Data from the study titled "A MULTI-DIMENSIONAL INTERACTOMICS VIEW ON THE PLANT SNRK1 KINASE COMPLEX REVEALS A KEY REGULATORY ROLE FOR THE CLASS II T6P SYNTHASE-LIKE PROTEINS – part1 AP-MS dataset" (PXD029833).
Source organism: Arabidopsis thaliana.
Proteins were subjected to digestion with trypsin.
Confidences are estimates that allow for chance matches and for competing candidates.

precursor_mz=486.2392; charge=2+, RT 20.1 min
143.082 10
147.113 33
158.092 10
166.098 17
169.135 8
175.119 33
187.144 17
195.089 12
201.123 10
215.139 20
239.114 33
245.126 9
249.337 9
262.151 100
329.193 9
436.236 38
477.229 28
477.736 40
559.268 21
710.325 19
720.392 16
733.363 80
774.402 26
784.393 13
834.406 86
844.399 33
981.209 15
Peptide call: HTGWLDSR (0.98)
Modifications: none
Elemental formula: C42H62N14O13
Theoretical neutral mass: 970.4621 Da
Precursor mass error: +1.8 ppm
Backbone bonds with an ion: 4 of 7
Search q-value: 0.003
Precursor neutral mass: 970.464 Da
Stretches of unproven order: G3-D6
Assigned peaks:
158.09 y1-NH3
175.12 y1
239.11 b2
245.13 y2-NH3
262.15 y2
477.23 precursor-H2O²⁺
710.33 b6
733.36 y6
834.41 y7